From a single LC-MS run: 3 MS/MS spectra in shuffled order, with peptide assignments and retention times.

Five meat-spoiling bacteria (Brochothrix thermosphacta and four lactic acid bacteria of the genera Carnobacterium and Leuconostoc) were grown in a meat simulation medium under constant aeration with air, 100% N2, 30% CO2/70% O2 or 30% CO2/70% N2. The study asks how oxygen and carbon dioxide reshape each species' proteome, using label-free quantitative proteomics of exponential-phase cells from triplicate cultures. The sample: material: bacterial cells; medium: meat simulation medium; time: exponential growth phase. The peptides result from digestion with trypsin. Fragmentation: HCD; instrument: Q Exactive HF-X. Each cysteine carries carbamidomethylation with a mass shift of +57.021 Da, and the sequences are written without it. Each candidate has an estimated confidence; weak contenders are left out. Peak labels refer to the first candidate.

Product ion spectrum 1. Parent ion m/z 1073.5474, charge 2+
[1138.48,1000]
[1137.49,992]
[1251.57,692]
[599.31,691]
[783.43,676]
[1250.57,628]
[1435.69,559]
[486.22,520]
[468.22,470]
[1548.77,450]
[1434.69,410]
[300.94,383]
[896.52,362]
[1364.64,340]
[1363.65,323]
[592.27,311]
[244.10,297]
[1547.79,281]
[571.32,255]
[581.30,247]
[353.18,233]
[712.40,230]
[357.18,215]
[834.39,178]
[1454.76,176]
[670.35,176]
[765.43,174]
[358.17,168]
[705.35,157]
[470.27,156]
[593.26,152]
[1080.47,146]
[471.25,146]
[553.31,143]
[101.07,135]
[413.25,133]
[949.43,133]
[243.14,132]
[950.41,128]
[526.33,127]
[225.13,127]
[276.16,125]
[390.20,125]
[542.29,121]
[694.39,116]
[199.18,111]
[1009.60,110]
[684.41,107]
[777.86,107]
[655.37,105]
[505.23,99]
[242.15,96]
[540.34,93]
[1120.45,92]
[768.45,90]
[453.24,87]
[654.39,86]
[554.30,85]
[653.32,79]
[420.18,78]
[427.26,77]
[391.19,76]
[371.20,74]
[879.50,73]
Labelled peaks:
m/z 276.16: y2 +EK
m/z 390.20: y3 +N
m/z 505.23: y4 +D
m/z 592.27: y5 +S
m/z 705.35: y6 +L
m/z 834.39: y7 +E
m/z 949.43: y8 +D
m/z 1080.47: y9 +M
m/z 1137.49: y10 +G
m/z 1250.57: y11 +L
m/z 1363.65: y12 +I
m/z 1434.69: y13 +A
m/z 1547.79: y14 +I
m/z 243.14: b2 +EL
m/z 371.20: b3 +Q
m/z 486.22: b4 +D
m/z 599.31: b5 +I
m/z 712.40: b6 +I
m/z 783.43: b7 +A
m/z 896.52: b8 +I
m/z 1009.60: b9 +L
m/z 1120.45: y10-NH3
m/z 225.13: b2-H2O
m/z 353.18: b3-H2O
m/z 468.22: b4-H2O
m/z 581.30: b5-H2O
m/z 694.39: b6-H2O
m/z 765.43: b7-H2O
m/z 879.50: b8-NH3
m/z 571.32: a5
m/z 684.41: a6
m/z 242.15: int(LQ)
m/z 244.10: int(QD)
m/z 357.18: int(LQD)
m/z 358.17: int(DEL)
m/z 413.25: int(DIIA)
m/z 470.27: int(LQDI)
m/z 101.07: immonium Q
m/z 1251.57: y11 isotope
m/z 1364.64: y12 isotope
m/z 1435.69: y13 isotope
Rank 1: ELQDIIAILGMDELSDNEK, near certain, 99%
tR = 69.0 min

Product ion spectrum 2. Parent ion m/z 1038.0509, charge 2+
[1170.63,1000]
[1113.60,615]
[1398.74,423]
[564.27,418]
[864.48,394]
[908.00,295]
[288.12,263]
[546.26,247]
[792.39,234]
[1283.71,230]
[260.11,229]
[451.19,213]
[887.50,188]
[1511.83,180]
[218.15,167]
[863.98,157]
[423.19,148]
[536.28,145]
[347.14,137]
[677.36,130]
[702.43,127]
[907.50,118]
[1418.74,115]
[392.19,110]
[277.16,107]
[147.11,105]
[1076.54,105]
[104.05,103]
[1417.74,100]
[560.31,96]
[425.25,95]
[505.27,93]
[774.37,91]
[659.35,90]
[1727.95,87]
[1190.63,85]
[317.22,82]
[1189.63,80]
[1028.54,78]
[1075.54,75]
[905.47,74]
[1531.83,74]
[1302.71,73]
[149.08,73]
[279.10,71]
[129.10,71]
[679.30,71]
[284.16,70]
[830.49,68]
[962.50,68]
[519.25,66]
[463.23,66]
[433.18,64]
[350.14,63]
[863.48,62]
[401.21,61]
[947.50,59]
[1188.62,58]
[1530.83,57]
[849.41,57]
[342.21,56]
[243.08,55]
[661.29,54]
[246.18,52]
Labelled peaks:
m/z 147.11: y1 +K
m/z 218.15: y2 +A
m/z 317.22: y3 +V
m/z 702.43: y8
m/z 830.49: y10 +GA
m/z 1113.60: y13 +PEG
m/z 1170.63: y14 +G
m/z 1283.71: y15 +L
m/z 1398.74: y16 +D
m/z 1511.83: y17 +I
m/z 288.12: b3 +TAD
m/z 451.19: b4 +Y
m/z 564.27: b5 +L
m/z 677.36: b6 +I
m/z 792.39: b7 +D
m/z 905.47: b8 +L
m/z 962.50: b9 +G
m/z 129.10: y1-H2O
m/z 433.18: b4-H2O
m/z 546.26: b5-H2O
m/z 659.35: b6-H2O
m/z 774.37: b7-H2O
m/z 423.19: a4
m/z 536.28: a5
m/z 277.16: int(YL)
m/z 279.10: int(DY)
m/z 342.21: int(LID)
m/z 350.14: int(ADY)
m/z 392.19: int(DYL)
m/z 463.23: int(ADYL)
m/z 505.27: int(DYLI)
Rank 1: TADYLIDLGPEGGAGGGTLVAK, near certain, 99%
Looks chimeric with: MQSPVLDLLEEEKGEQVK (2+), giving y2 246.18, b2 260.11, b3 347.14, y5 560.31, y9 1075.54, y10 1188.62
tR = 54.6 min

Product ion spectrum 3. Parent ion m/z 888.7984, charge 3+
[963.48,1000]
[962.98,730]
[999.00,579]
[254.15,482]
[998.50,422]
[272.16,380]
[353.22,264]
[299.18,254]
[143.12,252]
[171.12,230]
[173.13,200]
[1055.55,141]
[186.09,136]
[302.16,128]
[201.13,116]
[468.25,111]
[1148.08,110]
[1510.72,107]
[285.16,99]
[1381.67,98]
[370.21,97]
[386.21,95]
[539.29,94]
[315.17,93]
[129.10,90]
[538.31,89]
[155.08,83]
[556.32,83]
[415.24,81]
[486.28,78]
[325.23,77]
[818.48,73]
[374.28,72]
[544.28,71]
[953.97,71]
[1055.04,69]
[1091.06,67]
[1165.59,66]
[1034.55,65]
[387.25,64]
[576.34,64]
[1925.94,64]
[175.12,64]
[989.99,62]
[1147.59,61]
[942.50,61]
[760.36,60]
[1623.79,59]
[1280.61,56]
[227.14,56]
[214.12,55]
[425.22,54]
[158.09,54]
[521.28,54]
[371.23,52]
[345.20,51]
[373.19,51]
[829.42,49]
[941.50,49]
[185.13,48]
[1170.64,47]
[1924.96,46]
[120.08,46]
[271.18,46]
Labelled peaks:
m/z 374.28: y3 +KVK
m/z 576.34: y5 +SD
m/z 818.48: y7 +EL
m/z 1034.55: y9 +TD
m/z 1165.59: y10 +M
m/z 1280.61: y11 +D
m/z 1381.67: y12 +T
m/z 1510.72: y13 +E
m/z 1623.79: y14 +I
m/z 1924.96: y17 +PGF
m/z 962.98: y17(2+)
m/z 998.50: y18(2+) +A
m/z 1055.04: y19(2+) +I
m/z 1147.59: y21(2+) +NA
m/z 171.12: b2 +GI
m/z 272.16: b3 +T
m/z 371.23: b4 +V
m/z 556.32: b6 +NA
m/z 129.10: y1-H2O
m/z 953.97: y17-H2O(2+)
m/z 989.99: y18-NH3(2+)
m/z 254.15: b3-H2O
m/z 353.22: b4-H2O
m/z 468.25: b5-NH3
m/z 538.31: b6-H2O
m/z 539.29: b6-NH3
m/z 143.12: a2
m/z 155.08: int(PG)
m/z 158.09: int(NA-CO)
m/z 173.13: int(TV-CO)
m/z 185.13: int(AI)
m/z 186.09: int(NA)
m/z 201.13: int(TV)
m/z 214.12: int(VN)
m/z 285.16: int(VNA)
m/z 299.18: int(NAI)
m/z 302.16: int(PGF)
m/z 315.17: int(TVN)
m/z 370.21: int(NAIA)
m/z 373.19: int(APGF)
m/z 386.21: int(TVNA)
m/z 415.24: int(PGFI)
m/z 544.28: int(PGFIE)
m/z 120.08: immonium F
m/z 963.48: y17(2+) isotope
m/z 999.00: y18(2+) isotope
m/z 1055.55: y19(2+) isotope
m/z 1148.08: y21(2+) isotope
Rank 1: GITVNAIAPGFIETDMTDELSDKVK, near certain, 99%
tR = 58.7 min